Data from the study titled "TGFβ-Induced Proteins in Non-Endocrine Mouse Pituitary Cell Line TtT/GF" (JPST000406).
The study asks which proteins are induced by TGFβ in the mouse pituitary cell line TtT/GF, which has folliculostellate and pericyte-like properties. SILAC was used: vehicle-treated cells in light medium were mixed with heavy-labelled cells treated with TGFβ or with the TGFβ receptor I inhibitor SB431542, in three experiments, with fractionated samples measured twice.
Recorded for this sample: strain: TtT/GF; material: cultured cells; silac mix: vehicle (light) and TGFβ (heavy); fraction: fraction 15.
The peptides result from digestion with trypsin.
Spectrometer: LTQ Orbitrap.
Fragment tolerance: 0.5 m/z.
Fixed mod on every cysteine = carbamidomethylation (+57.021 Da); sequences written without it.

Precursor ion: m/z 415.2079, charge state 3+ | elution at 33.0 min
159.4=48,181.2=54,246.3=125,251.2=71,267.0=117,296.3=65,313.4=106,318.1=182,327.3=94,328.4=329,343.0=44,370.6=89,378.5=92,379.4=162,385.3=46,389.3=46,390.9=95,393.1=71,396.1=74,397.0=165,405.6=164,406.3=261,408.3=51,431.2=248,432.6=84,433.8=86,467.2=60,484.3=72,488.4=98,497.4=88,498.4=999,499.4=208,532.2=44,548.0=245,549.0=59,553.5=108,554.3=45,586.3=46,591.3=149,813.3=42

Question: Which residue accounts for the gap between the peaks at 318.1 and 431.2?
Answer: Delta = 113.1; match: leucine or isoleucine (L/I) (residue mass 113.1).

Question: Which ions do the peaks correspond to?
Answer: 181.2 y1 +R[Label:13C(6)] | 318.1 y2 +H | 431.2 y3 +I | 591.3 y4 +C | 296.3 y4++ | 389.3 y5++ +W | 432.6 y6++ +S | 497.4 y7++ +E | 251.2 b2 +HL | 467.2 b4 +ES | 327.3 b5++ +W | 813.3 b6 +C | 532.2 b8++ +IH | 488.4 y7-H2O++

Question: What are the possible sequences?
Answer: HLESWCIHR[Label:13C(6)], confident

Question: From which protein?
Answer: NADH dehydrogenase [ubiquinone] 1 beta subcomplex subunit 9 (Ndufb9, Q9CQJ8), residues 26 to 34.